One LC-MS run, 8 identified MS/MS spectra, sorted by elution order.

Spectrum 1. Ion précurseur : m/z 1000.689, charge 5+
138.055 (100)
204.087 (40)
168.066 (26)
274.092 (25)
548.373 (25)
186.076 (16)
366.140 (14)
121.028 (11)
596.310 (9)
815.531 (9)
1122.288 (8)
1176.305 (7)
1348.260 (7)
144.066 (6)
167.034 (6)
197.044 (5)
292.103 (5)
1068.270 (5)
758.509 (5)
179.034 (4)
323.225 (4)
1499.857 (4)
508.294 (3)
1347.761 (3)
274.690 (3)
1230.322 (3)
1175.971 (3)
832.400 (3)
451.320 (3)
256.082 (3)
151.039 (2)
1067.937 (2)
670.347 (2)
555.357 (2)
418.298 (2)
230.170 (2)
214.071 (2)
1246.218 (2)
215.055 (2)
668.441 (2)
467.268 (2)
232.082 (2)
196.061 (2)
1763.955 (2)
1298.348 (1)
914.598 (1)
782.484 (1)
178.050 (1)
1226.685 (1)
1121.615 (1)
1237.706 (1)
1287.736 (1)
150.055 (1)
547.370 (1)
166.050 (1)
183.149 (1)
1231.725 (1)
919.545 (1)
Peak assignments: 451.320 -> y1, 548.373 -> y2, 274.690 -> y2(2+), 758.509 -> y4, 815.531 -> y5, 914.598 -> y6, 1231.725 -> y9, 418.298 -> b1, 555.357 -> b2, 668.441 -> b3, 782.484 -> b4, 919.545 -> b5, 508.294 -> b6-H2O(2+), 138.055 -> HexNAc fragment oxonium, 144.066 -> HexNAc fragment oxonium, 168.066 -> HexNAc-2H2O oxonium, 186.076 -> HexNAc-H2O oxonium, 204.087 -> HexNAc oxonium, 366.140 -> HexHexNAc oxonium, 1246.218 -> Y0(2+), 1347.761 -> Y1(2+), 1348.260 -> Y1(2+) M+1
Leading candidate: [TMTpro]-LHINHNNLTESVGPLPK[TMTpro] with an N-glycan of about 2508 Da, composition not settled (0.90)
Neutral mass: 4998.409 Da

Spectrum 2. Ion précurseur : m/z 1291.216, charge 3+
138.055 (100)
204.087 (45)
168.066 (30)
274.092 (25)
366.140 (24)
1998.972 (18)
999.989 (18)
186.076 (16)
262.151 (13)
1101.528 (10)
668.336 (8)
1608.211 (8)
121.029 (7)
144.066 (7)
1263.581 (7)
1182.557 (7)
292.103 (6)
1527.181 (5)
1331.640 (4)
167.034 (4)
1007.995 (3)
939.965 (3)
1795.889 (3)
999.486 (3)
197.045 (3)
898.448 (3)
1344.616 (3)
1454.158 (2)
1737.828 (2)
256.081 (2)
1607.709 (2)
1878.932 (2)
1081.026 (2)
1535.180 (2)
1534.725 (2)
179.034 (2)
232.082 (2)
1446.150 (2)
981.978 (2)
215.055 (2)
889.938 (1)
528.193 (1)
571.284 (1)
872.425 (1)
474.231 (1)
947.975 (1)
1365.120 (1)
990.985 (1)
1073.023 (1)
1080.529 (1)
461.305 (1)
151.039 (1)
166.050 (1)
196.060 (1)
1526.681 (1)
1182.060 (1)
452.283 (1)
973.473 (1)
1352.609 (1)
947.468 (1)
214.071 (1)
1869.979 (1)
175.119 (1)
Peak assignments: 175.119 -> y1, 262.151 -> y2, 474.231 -> y4, 571.284 -> y5, 668.336 -> y6, 872.425 -> y8, 973.473 -> y9, 1101.528 -> y10, 1344.616 -> y12, 452.283 -> b1, 138.055 -> HexNAc fragment oxonium, 144.066 -> HexNAc fragment oxonium, 168.066 -> HexNAc-2H2O oxonium, 186.076 -> HexNAc-H2O oxonium, 204.087 -> HexNAc oxonium, 274.092 -> NeuAc-H2O oxonium, 292.103 -> NeuAc oxonium, 366.140 -> HexHexNAc oxonium, 528.193 -> Hex2HexNAc oxonium, 898.448 -> Y0(2+), 999.989 -> Y1(2+), 1182.557 -> Y3(2+), 1263.581 -> Y4(2+), 1795.889 -> Y0, 1998.972 -> Y1
Leading candidate: [TMTpro]-FENQTGFPPPDSR plus an N-glycan near 2076 Da; its composition is open (0.90)
Neutral mass: 3870.626 Da

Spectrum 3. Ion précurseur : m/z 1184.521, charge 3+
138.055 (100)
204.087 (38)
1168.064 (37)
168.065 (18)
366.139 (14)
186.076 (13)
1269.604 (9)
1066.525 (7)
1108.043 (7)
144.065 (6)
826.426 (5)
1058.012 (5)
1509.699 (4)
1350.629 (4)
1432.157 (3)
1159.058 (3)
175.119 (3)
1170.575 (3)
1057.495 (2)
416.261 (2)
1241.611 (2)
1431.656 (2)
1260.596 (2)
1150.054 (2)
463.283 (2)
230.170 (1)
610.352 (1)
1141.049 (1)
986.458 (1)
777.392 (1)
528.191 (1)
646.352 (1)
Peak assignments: 175.119 -> y1, 416.261 -> y3, 646.352 -> y5, 777.392 -> y6, 463.283 -> b2, 610.352 -> b3, 826.426 -> b5, 986.458 -> b6, 1057.495 -> b7, 1170.575 -> b8, 1241.611 -> b9, 138.055 -> HexNAc fragment oxonium, 144.065 -> HexNAc fragment oxonium, 168.065 -> HexNAc-2H2O oxonium, 186.076 -> HexNAc-H2O oxonium, 204.087 -> HexNAc oxonium, 366.139 -> HexHexNAc oxonium, 528.191 -> Hex2HexNAc oxonium, 1066.525 -> Y0(2+), 1168.064 -> Y1(2+), 1269.604 -> Y2(2+), 1350.629 -> Y3(2+), 1431.656 -> Y4(2+), 1432.157 -> Y4(2+) M+1
Leading candidate: [TMTpro]-GTFTDC[Carbamidomethyl]ALAN[Glycan:HexNAc3Hex5]MTEQIR (0.90)
Organism: Homo sapiens; Neutral mass: 3550.541 Da; Residues the ladder does not order: G1-T2, T4-D5, T12-E13, Q14-I15

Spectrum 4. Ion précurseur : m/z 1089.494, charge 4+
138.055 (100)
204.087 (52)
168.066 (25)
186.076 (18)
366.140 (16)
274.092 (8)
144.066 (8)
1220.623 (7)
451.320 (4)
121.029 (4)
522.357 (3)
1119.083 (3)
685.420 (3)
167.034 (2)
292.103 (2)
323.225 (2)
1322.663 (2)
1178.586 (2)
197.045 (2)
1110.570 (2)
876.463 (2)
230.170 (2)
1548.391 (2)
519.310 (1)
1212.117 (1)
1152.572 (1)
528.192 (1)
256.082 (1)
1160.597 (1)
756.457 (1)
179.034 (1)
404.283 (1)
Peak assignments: 451.320 -> y1, 522.357 -> y2, 685.420 -> y3, 756.457 -> y4, 404.283 -> b1, 519.310 -> b2, 876.463 -> b5, 1152.572 -> b7, 138.055 -> HexNAc fragment oxonium, 144.066 -> HexNAc fragment oxonium, 168.066 -> HexNAc-2H2O oxonium, 186.076 -> HexNAc-H2O oxonium, 204.087 -> HexNAc oxonium, 366.140 -> HexHexNAc oxonium, 528.192 -> Hex2HexNAc oxonium, 1119.083 -> Y0(2+), 1220.623 -> Y1(2+)
Leading candidate: [TMTpro]-VDLEDFENNTAYAK[TMTpro] carrying about 2118 Da of N-glycan of unsettled composition (0.90)
Neutral mass: 4353.947 Da

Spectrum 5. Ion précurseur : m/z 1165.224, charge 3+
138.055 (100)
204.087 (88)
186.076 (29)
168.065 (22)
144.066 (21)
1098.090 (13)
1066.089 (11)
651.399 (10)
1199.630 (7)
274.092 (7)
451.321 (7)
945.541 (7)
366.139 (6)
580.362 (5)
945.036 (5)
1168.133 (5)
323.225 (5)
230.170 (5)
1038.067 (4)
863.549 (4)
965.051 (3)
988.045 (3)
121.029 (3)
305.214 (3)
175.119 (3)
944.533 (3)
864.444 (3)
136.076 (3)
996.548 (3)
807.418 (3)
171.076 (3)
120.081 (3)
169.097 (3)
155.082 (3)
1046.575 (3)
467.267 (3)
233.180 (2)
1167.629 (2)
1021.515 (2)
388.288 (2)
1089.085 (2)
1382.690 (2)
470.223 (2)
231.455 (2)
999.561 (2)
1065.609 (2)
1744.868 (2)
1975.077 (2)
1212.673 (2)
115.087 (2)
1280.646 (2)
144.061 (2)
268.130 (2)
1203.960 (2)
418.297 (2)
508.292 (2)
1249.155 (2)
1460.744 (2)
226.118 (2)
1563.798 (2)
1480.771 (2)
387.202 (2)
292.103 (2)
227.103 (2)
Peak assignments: 451.321 -> y1, 580.362 -> y2, 651.399 -> y3, 863.549 -> y5, 1065.609 -> y7, 1212.673 -> y8, 138.055 -> HexNAc fragment oxonium, 144.066 -> HexNAc fragment oxonium, 168.065 -> HexNAc-2H2O oxonium, 186.076 -> HexNAc-H2O oxonium, 204.087 -> HexNAc oxonium, 366.139 -> HexHexNAc oxonium, 996.548 -> Y0(2+), 1098.090 -> Y1(2+), 1199.630 -> Y2(2+), 1280.646 -> Y3(2+), 120.081 -> F immonium, 305.214 -> tag ion
Leading candidate: [TMTpro]-NM[Oxidation]TLFSDLVAEK[TMTpro] with an N-glycan of about 1502 Da, composition not settled (0.90)
Neutral mass: 3492.650 Da

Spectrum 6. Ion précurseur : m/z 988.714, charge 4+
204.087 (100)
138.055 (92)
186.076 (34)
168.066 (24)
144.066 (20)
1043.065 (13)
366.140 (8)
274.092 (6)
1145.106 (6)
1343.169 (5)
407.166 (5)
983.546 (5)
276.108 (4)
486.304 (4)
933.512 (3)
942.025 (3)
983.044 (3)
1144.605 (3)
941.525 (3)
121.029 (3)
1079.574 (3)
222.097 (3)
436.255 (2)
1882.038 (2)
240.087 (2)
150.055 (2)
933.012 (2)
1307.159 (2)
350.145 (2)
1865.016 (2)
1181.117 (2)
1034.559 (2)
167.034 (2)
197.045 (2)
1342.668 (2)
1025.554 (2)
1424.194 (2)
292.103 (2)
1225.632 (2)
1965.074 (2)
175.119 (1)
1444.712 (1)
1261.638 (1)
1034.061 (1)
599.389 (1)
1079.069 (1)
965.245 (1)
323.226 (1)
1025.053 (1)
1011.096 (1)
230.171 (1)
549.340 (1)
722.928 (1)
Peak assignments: 175.119 -> y1, 486.304 -> y4, 599.389 -> y5, 436.255 -> b1, 549.340 -> b2, 138.055 -> HexNAc fragment oxonium, 144.066 -> HexNAc fragment oxonium, 168.066 -> HexNAc-2H2O oxonium, 186.076 -> HexNAc-H2O oxonium, 204.087 -> HexNAc oxonium, 366.140 -> HexHexNAc oxonium, 941.525 -> Y0(2+), 1043.065 -> Y1(2+), 1144.605 -> Y2(2+), 1225.632 -> Y3(2+), 1882.038 -> Y0, 942.025 -> Y0(2+) M+1, 1145.106 -> Y2(2+) M+1
Leading candidate: [TMTpro]-MIENGSLSFLPTLR with an N-glycan of about 2070 Da, composition not settled (0.90)
Neutral mass: 3950.827 Da

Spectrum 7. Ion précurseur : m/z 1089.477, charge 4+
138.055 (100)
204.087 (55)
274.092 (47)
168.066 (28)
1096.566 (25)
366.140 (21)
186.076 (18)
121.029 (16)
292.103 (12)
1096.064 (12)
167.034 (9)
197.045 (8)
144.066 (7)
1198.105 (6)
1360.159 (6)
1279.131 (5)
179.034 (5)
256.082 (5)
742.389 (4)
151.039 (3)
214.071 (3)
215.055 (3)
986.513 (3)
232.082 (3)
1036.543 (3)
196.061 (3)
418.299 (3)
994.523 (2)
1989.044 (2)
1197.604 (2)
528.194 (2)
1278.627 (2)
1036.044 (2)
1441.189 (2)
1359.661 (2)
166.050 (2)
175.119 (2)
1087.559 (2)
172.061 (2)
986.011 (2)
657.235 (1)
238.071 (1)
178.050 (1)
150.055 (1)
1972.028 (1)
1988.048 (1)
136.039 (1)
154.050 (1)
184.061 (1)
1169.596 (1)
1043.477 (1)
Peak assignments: 175.119 -> y1, 742.389 -> y5, 1043.477 -> y8, 418.299 -> b1, 138.055 -> HexNAc fragment oxonium, 144.066 -> HexNAc fragment oxonium, 168.066 -> HexNAc-2H2O oxonium, 186.076 -> HexNAc-H2O oxonium, 204.087 -> HexNAc oxonium, 274.092 -> NeuAc-H2O oxonium, 292.103 -> NeuAc oxonium, 366.140 -> HexHexNAc oxonium, 528.194 -> Hex2HexNAc oxonium, 657.235 -> HexHexNAcNeuAc oxonium, 994.523 -> Y0(2+), 1096.064 -> Y1(2+), 1197.604 -> Y2(2+), 1278.627 -> Y3(2+), 1359.661 -> Y4(2+), 1988.048 -> Y0, 1096.566 -> Y1(2+) M+1, 1279.131 -> Y3(2+) M+1, 1360.159 -> Y4(2+) M+1, 1989.044 -> Y0 M+1
Leading candidate: [TMTpro]-LAN[Glycan:HexNAc4Hex6NeuAc2]LTQGEDQYYLR (0.90)
Organism: Homo sapiens; Neutral mass: 4353.879 Da; Residues the ladder does not order: A2-Q6, G7-D9, Q10-L13

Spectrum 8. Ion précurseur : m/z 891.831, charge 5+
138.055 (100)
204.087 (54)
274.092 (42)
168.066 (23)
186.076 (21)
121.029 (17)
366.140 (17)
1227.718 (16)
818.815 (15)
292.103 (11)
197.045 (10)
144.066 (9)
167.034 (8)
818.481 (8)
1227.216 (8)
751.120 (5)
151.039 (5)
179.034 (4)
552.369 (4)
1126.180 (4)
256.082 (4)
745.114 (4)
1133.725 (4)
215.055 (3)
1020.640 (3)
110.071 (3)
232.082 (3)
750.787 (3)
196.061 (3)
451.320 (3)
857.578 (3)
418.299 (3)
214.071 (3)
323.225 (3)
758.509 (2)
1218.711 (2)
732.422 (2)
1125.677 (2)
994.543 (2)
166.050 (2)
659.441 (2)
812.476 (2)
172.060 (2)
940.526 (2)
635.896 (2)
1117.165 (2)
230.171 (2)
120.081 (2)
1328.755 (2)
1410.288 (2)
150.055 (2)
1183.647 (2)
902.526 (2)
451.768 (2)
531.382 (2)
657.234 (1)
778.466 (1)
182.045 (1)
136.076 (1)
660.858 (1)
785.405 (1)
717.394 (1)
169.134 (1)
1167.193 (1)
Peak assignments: 451.320 -> y1, 552.369 -> y2, 418.299 -> b1, 531.382 -> b2, 659.441 -> b3, 758.509 -> b4, 857.578 -> b5, 1020.640 -> b6, 1133.725 -> b7, 635.896 -> b8(2+), 138.055 -> HexNAc fragment oxonium, 144.066 -> HexNAc fragment oxonium, 168.066 -> HexNAc-2H2O oxonium, 186.076 -> HexNAc-H2O oxonium, 204.087 -> HexNAc oxonium, 274.092 -> NeuAc-H2O oxonium, 292.103 -> NeuAc oxonium, 366.140 -> HexHexNAc oxonium, 657.234 -> HexHexNAcNeuAc oxonium, 750.787 -> Y0(3+), 818.481 -> Y1(3+), 1125.677 -> Y0(2+), 1227.216 -> Y1(2+), 1328.755 -> Y2(2+), 110.071 -> H immonium, 136.076 -> Y immonium, 751.120 -> Y0(3+) M+1, 818.815 -> Y1(3+) M+1, 1126.180 -> Y0(2+) M+1, 1227.718 -> Y1(2+) M+1
Leading candidate: [TMTpro]-LLQVVYLHSNN[Glycan:HexNAc4Hex5NeuAc2]ITK[TMTpro] (0.90)
Organism: Homo sapiens; Neutral mass: 4454.119 Da; Residues the ladder does not order: S9-I12

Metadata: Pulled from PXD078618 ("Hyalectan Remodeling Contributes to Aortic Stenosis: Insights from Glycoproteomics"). Organism: Homo sapiens. Glycoproteomic profiling of human aortic valve leaflets to study extracellular matrix and proteoglycan (hyalectan) remodeling in calcific aortic valve disease. Control valves from transplant donors were compared with noncalcified and calcified regions of diseased valves, multiplexed by TMTpro labelling with a pooled reference channel. The sample: material: aortic valve leaflet; extract: guanidine HCl extract, glycopeptide enriched (HILIC-Z); multiplexed groups: control valve, noncalcified and calcified regions of diseased valve, pooled reference. Protease: trypsin. Run on Orbitrap Ascend, fragmented with HCD.